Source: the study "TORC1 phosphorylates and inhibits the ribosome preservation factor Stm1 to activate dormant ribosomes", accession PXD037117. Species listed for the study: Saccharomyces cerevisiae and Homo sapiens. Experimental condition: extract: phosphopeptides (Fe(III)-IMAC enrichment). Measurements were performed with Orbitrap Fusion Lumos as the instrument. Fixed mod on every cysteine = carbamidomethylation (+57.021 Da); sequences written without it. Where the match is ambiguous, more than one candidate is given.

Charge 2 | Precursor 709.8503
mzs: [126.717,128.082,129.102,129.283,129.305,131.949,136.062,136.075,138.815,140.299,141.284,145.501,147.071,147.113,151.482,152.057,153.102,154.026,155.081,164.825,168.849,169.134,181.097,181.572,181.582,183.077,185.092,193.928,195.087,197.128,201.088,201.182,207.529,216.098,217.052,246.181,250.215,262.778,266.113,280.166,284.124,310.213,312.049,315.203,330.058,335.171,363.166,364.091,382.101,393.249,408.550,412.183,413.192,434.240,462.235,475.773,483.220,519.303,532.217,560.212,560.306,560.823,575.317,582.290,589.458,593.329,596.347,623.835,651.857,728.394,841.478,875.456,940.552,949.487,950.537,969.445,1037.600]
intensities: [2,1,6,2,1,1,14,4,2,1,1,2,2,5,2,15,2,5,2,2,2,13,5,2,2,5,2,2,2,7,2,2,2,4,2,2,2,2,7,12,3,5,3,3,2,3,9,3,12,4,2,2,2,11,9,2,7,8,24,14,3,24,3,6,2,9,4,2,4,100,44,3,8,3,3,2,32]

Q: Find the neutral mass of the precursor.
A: 1417.686 Da. Working: subtract the proton mass 1.00728 from the m/z, then multiply by 2.

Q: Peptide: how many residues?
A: Length: 13 residues.

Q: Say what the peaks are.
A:
* 147.113 = y1 +K
* 246.181 = y2 +V
* 560.306 = y5 +NEA
* 728.394 = y7 +PA
* 841.478 = y8 +L
* 940.552 = y9 +V
* 1037.600 = y10 +P
* 519.303 = y10^2
* 201.088 = b2 +EA
* 382.101 = b3 +T[+79.9663]
* 129.102 = y1-H2O
* 560.823 = y11-H3PO4^2
* 183.077 = b2-H2O
* 284.124 = b3-H3PO4
* 364.091 = b3-H2O
* 560.212 = b5-H2O
* 593.329 = b6-H3PO4
* 875.456 = b9-H3PO4
* 169.134 = internal PV-CO
* 197.128 = internal PV
* 310.213 = internal PVL
* 412.183 = internal PANE
* 483.220 = internal PANEA
* 582.290 = internal PANEAV

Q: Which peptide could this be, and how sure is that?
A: {"EAT[+79.9663]PVLPANEAVK": "99%"}

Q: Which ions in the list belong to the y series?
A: y1, y2, y5, y7, y8, y9 and y10.

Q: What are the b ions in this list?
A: b2 and b3.